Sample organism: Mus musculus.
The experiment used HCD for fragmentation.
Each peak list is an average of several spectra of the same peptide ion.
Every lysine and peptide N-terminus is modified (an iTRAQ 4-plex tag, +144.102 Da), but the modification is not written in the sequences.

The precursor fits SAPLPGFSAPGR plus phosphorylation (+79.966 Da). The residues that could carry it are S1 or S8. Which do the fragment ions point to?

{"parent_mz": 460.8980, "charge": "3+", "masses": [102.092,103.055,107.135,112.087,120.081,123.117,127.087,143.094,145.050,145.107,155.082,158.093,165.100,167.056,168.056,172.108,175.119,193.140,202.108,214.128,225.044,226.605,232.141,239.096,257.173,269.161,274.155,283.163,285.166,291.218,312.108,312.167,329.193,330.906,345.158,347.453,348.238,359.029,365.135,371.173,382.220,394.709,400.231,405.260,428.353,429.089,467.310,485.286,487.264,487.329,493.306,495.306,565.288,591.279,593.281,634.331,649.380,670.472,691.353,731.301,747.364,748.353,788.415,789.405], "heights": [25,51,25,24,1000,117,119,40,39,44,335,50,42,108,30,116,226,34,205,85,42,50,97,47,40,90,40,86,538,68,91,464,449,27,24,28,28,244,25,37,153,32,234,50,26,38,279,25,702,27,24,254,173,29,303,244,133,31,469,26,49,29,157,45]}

Take y_5 at 487.264, b_4 at 593.281 and y_7 at 691.353: this evidence fits S1 and not S8. The answer is S1, corresponding to S[Phospho]APLPGFSAPGR.

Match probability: 99%
Annotated peaks:
ion	m/z
immonium R-NH3	112.087
immonium F	120.081
int PG-CO	127.087
cleaved tag	145.107
int PG	155.082
y_1-NH3	158.093
y_3++	165.100
y_1	175.119
y_2-H2O	214.128
y_2	232.141
b_2-H3PO4	285.166
b_1	312.108
y_3-NH3	312.167
y_3	329.193
b_2-H2O	365.135
b_3-H3PO4	382.220
y_8++	394.709
y_4	400.231
y_5	487.264
b_4-H3PO4	495.306
a_4	565.288
b_4	593.281
y_6	634.331
b_6-H3PO4	649.380
y_7	691.353